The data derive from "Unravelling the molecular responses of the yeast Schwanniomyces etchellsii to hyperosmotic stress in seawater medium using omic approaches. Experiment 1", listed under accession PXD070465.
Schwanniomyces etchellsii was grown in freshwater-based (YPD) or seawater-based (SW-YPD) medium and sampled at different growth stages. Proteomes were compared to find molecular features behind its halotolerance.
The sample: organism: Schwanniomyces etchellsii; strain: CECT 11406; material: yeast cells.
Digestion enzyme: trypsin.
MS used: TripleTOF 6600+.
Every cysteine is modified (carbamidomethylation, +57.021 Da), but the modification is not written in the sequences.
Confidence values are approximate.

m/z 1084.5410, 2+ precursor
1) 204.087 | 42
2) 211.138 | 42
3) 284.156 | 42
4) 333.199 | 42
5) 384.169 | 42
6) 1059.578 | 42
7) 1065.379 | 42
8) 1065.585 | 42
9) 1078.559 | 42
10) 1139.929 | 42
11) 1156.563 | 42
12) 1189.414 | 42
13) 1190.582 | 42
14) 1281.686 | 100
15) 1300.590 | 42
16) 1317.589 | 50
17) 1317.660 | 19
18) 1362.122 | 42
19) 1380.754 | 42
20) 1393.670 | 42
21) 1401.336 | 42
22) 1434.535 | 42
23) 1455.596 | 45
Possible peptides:
#1 AMDLLDEVSEITNIYTNVK | 0.60
Ion assignments: 1065.585: y9; 1281.686: y11; 1380.754: y12